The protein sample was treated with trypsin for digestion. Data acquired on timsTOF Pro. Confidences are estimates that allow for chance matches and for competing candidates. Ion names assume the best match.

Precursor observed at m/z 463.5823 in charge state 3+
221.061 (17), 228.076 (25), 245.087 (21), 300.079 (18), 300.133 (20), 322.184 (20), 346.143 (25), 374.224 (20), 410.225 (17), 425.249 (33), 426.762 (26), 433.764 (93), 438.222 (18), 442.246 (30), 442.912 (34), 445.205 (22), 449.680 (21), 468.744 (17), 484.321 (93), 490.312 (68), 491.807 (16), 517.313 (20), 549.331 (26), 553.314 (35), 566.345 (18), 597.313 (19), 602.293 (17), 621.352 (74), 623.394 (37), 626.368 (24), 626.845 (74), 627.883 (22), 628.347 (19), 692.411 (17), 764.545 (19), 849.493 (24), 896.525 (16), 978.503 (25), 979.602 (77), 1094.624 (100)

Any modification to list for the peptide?
Modified: yes (oxidation on M1).

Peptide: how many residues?
Length: 11 residues.

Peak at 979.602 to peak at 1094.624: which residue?
Spacing 115.022 -> aspartate (D), residue mass 115.027.

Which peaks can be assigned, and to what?
y7-NH3 2+ at 425.249; y7 2+ at 433.764; prec-CH4SO 3+ at 442.246; y4 at 484.321; y8 2+ at 490.312; y10 2+ at 621.352; y5-NH3 at 623.394; internal PERPVL at 692.411; y7-NH3 at 849.493; y8 at 979.602; y9 at 1094.624

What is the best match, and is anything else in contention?
M[Oxidation]FDLPERPVLR, firm

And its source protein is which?
Dimethylallyltransferase/geranyltranstransferase (CCNA_02150, A0A0H3C9P5), residues 59 to 69.